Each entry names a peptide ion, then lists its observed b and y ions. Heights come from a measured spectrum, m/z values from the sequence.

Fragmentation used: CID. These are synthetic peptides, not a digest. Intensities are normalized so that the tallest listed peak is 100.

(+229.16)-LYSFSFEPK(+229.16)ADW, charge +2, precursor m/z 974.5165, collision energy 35
343.254	6	b1
506.318	9	b2
593.350	7	b3
740.418	8	b4
748.419	2	y4
779.440	16	b9^2
803.393	1	y11^2
814.958	19	b10^2
827.450	16	b5
845.472	39	y5
872.472	100	b11^2
1103.561	33	b7
1121.583	8	y7
1200.614	1	b8
1208.615	11	y8
1355.683	7	y9
1442.715	9	y10
1605.779	9	y11

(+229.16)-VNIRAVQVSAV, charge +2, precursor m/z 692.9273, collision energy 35
329.239	7	b1
392.256	2	b5^2
441.790	4	b6^2
443.282	8	b2
505.819	30	b7^2
528.812	3	y10^2
555.353	38	b8^2
556.366	13	b3
598.869	100	b9^2
634.388	81	b10^2
712.467	4	b4
783.504	2	b5
829.489	5	y8
882.572	9	b6
942.573	4	y9
1010.631	11	b7
1056.616	17	y10
1109.699	7	b8
1196.731	3	b9

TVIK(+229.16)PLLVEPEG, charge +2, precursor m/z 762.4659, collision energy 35
302.135	48	y3
431.177	11	y4
497.847	2	b7^2
530.246	5	y5
547.381	4	b8^2
605.866	3	y9^2
611.902	26	b9^2
643.330	8	y6
660.429	8	b10^2
662.408	8	y10^2
671.465	37	b4
711.942	3	y11^2
724.950	35	b11^2
853.467	29	y8
881.602	7	b6
994.686	19	b7
1093.755	48	b8
1210.724	1	y9
1222.797	100	b9

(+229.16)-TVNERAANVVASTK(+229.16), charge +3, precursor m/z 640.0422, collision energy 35
331.218	12	b1
376.276	39	y1
415.240	18	b5^2
430.286	8	b2
477.323	51	y2
486.277	6	b7^2
543.299	96	b8^2
544.329	20	b3
545.327	6	y9^2
564.355	92	y3
592.833	100	b9^2
623.377	51	y10^2
635.393	35	y4
642.367	18	b10^2
673.372	35	b4
677.886	67	b11^2
687.899	16	y11^2
721.402	25	b12^2
734.461	73	y5
744.920	27	y12^2
771.925	6	b13^2
794.454	49	y13^2
833.529	12	y6
947.572	8	y7
971.547	2	b7
1018.609	4	y8
1085.590	8	b8
1089.646	10	y9
1184.658	8	b9
1283.727	8	b10
1354.764	6	b11

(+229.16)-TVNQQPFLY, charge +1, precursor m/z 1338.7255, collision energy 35
430.286	4	b2
539.286	2	y4
544.329	9	b3
672.388	22	b4
800.446	100	b5
897.499	4	b6
1044.568	35	b7
1157.652	93	b8

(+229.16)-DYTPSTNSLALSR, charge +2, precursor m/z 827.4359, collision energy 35
345.197	29	b1
375.235	1	y3
446.272	3	y4
508.260	29	b2
559.356	2	y5
573.809	1	y11^2
609.308	47	b3
646.388	4	y6
760.431	4	y7
793.393	6	b5
861.479	4	y8
894.441	4	b6
948.511	6	y9
1008.484	5	b7
1045.564	100	y10
1095.516	7	b8
1146.611	23	y11
1208.600	5	b9
1279.637	10	b10
1309.675	28	y12
1392.721	4	b11
1479.753	5	b12

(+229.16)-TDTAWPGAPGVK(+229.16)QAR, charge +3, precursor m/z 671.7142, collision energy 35
331.218	5	b1
366.240	2	y4^2
374.215	5	y3
415.774	1	y5^2
444.285	5	y6^2
446.245	40	b2
492.811	44	y7^2
528.330	12	y8^2
547.292	14	b3
556.841	6	y9^2
605.367	100	y10^2
618.330	70	b4
698.407	16	y11^2
731.473	6	y4
733.925	9	y12^2
784.449	61	y13^2
804.409	54	b5
820.464	5	b12^2
830.541	5	y5
841.962	27	y14^2
884.493	9	b13^2
887.562	5	y6
901.462	2	b6
920.012	31	b14^2
958.483	6	b7
984.615	29	y7
1029.520	15	b8
1055.652	6	y8
1112.674	6	y9
1183.594	1	b10
1209.727	21	y10
1395.806	2	y11

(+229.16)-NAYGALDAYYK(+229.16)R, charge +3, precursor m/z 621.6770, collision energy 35
344.213	3	b1
415.250	3	b2
429.755	1	y4^2
465.274	100	y5^2
522.787	1	y6^2
578.314	3	b3
579.329	2	y7^2
635.335	5	b4
643.359	3	y9^2
706.372	7	b5
724.890	4	y10^2
760.409	7	y11^2
819.456	2	b6
844.956	12	b11^2
858.503	1	y4
929.541	2	y5
934.483	31	b7
1005.520	2	b8

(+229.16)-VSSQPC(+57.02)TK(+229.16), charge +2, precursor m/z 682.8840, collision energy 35
329.239	23	b1
376.276	21	y1
416.271	5	b2
475.252	4	y6^2
477.323	7	y2
503.303	15	b3
518.768	1	y7^2
631.361	59	b4
637.354	20	y3
734.407	100	y4
862.465	7	y5
888.445	5	b6
949.497	15	y6
989.492	10	b7
1036.529	45	y7

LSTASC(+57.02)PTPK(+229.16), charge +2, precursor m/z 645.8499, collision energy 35
373.208	2	b4
376.276	4	y1
416.233	11	y5^2
460.240	3	b5
473.328	32	y2
495.268	5	y7^2
545.792	13	y8^2
574.376	6	y3
589.308	2	y9^2
620.271	19	b6
671.429	100	y4
818.371	6	b8
831.460	17	y5
918.492	16	y6
989.529	2	y7

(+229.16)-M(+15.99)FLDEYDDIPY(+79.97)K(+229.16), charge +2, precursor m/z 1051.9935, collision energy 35
376.276	18	y1
377.206	8	b1
524.274	3	b2
619.305	5	y2
637.358	6	b3
676.305	3	y8^2
716.358	100	y3
733.818	3	y9^2
752.385	25	b4
790.360	2	y10^2
829.442	83	y4
863.894	6	y11^2
881.428	11	b5
944.469	36	y5
1059.496	7	y6
1159.518	24	b7
1222.559	10	y7
1274.545	58	b8
1351.602	13	y8
1387.629	50	b9
1466.629	8	y9
1484.682	2	b10
1579.713	3	y10
1726.781	6	y11
1727.711	4	b11

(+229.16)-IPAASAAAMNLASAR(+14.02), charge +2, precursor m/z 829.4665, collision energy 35
343.254	26	b1
511.344	2	b3
531.325	1	y5
582.381	3	b4
645.368	3	y6
658.343	4	y14^2
669.413	3	b5
740.450	3	b6
776.408	4	y7
811.488	7	b7
847.445	5	y8
882.525	3	b8
918.483	7	y9
989.520	5	y10
1013.565	2	b9
1076.552	8	y11
1127.608	2	b10
1147.589	5	y12
1218.626	2	y13
1240.692	1	b11
1311.729	1	b12
1315.679	100	y14

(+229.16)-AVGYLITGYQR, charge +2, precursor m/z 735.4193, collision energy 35
301.207	57	b1
400.276	43	b2
457.297	29	b3
466.241	4	y3
523.262	21	y4
620.361	100	b4
624.310	36	y5
846.529	71	b6
850.478	32	y7
947.576	29	b7
1004.598	21	b8
1013.541	18	y8
1070.563	89	y9
1167.661	21	b9
1169.631	68	y10
1295.720	21	b10